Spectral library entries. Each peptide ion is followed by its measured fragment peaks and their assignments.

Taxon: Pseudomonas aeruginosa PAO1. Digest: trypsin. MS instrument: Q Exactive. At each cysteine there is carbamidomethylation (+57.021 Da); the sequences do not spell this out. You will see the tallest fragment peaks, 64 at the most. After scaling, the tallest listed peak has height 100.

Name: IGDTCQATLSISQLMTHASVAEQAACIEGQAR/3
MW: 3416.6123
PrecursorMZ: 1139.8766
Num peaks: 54
286.139 13 b3
289.097 15 CQ internal
387.185 13 b4
431.234 31 y4
461.178 9 TCQA internal
485.177 9
560.279 17 y5
562.184 10
673.368 12 y6
675.279 15 b6
746.309 12 b7
829.354 33 b8-H2O
833.396 45 y7
840.439 28
847.367 14 b8
849.916 15
904.430 42 y8
942.437 17 b9-H2O
954.473 10
960.437 12 b9
965.450 11 y18^2
975.466 42 y9
1026.503 12
1029.469 11 b10-H2O
1086.506 13 y10-NH3
1103.525 34 y10
1129.541 39 y21^2
1131.511 14
1134.208 17 precursor-NH3^3
1186.578 40
1196.532 12
1229.591 100 y23^2
1232.564 41 y11
1286.130 46 y24^2
1286.630 82 y24^2+i
1303.593 87 y12
1336.674 80 y25^2
1363.659 13 y26-NH3^2
1372.184 67 y26^2
1395.649 13
1402.688 27 y13
1427.691 15 y27-NH3^2
1428.190 35 y27-NH3^2+i
1436.216 28 y27^2
1489.706 58 y14
1516.202 13 y28^2
1516.729 39
1542.727 12 y15-H2O
1560.743 54 y15
1673.767 13
1697.796 18 y16
1798.836 38 y17
1929.897 13 y18
3207.986 11
Confidence: near certain

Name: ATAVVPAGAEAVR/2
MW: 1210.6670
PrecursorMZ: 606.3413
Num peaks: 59
84.082 1
85.011 2
86.097 4
92.017 2
96.851 1
110.071 1
115.087 1
129.102 6
143.118 2 AV-CO internal
147.113 2
150.037 2
155.081 5 b2-H2O
160.042 2
166.032 13
171.113 5 AV internal
173.092 4 b2
175.119 7 y1
176.020 2
178.053 14
184.043 5
204.135 7
210.025 12
212.043 1
226.119 21 b3-H2O
244.129 12 b3
254.150 1 TAV-H2O internal
272.160 2 TAV internal
298.175 2
315.202 15 a4
325.186 5 b4-H2O
330.128 4
343.198 32 b4
345.222 2 y3
359.053 4
385.710 10 y8^2
395.076 6
414.271 5 a5
424.253 1 b5-H2O
435.245 1 y9^2
442.267 5 b5
456.229 2
458.249 2
583.751 10
588.100 2
597.312 2
597.844 2
600.278 4
602.328 2 y6
669.342 4
673.359 2 y7
752.398 2 y8-H2O
770.416 100 y8
782.421 2
793.460 4
869.485 19 y9
880.522 2
968.550 4 y10
1009.564 5
1066.585 2
Confidence: near certain

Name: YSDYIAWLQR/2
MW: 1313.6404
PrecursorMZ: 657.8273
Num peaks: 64
91.054 3
101.071 2 imm(Q)
102.055 2
119.049 3
120.081 10
129.102 8
130.065 2
136.075 100 imm(Y)
157.097 2
159.091 3 imm(W)
175.118 18 y1
178.053 2
178.085 7
185.128 2 IA internal
185.165 2
210.024 4
223.107 25 a2
233.091 4 b2-H2O
242.149 3 LQ internal
249.159 4 YI-CO internal
251.102 21 b2
277.118 2
277.154 4 YI internal
279.096 5 DY internal
286.149 5 y2-NH3
303.176 9 y2
348.117 17 b3-H2O
366.128 40 b3
392.183 3 DYI internal
399.232 3 y3-NH3
414.244 3
416.260 16 y3
430.228 2
434.193 2
437.165 2
458.306 4
463.217 2 DYIA internal
479.212 3 SDYI internal
484.172 2
501.196 15 a4
513.315 2
529.188 5 b4
585.313 2 y4-NH3
597.254 2
602.339 33 y4
614.277 3
644.356 2
645.353 3
673.376 88 y5
729.461 7
760.924 2
769.934 6
770.428 7
771.418 3
786.460 43 y6
834.452 2
907.985 3
908.498 2
915.502 2
949.524 25 y7
1064.549 34 y8
1129.530 3
1133.573 2 y9-H2O
1151.581 22 y9
Confidence: near certain